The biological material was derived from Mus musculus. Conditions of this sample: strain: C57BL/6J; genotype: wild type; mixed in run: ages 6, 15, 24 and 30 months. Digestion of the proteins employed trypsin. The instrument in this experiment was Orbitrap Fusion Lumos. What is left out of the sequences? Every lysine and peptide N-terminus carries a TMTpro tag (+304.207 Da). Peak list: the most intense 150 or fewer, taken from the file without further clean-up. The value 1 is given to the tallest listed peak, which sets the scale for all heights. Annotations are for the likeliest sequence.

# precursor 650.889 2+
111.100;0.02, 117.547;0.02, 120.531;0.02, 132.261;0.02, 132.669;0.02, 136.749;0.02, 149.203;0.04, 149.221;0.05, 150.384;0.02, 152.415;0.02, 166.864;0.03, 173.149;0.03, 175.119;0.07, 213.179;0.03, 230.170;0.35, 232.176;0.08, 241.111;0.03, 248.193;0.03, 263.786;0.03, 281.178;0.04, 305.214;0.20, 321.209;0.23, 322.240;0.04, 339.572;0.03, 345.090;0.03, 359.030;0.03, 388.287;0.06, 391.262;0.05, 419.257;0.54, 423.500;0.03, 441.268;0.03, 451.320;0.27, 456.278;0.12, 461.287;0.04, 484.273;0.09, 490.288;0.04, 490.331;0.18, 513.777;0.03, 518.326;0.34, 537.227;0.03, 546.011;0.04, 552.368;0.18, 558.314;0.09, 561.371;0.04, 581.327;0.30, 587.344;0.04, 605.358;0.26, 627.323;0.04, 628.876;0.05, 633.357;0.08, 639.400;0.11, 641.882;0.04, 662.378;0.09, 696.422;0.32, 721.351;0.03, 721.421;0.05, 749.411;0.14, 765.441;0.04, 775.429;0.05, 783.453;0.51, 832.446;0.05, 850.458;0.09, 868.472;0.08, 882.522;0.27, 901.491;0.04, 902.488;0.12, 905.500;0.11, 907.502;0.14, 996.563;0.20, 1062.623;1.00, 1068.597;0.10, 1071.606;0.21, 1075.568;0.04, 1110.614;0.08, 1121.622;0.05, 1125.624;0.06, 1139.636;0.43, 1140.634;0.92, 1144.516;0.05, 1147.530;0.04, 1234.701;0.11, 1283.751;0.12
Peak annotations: 419.257 [b1], 783.453 [y5], 518.326 [b2], 696.422 [y4], 882.522 [y6], 451.320 [y1], 605.358 [b3], 305.214 [tag ion], 552.368 [y2], 490.331 [a2], 749.411 [b5], 639.400 [y3], 850.458 [b6], 662.378 [b4], 832.446 [b6-H2O], 391.262 [a1], 721.421 [a5], 641.882 [p-H2O^2+], 765.441 [y5-H2O], 587.344 [b3-H2O]
Leading candidate: NVSGSTK, 99%
Mods: only the fixed ones | Calculated monoisotopic mass: 1299.7644 Da | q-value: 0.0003 | Organism: Mus musculus | Neutral mass: 1299.763 Da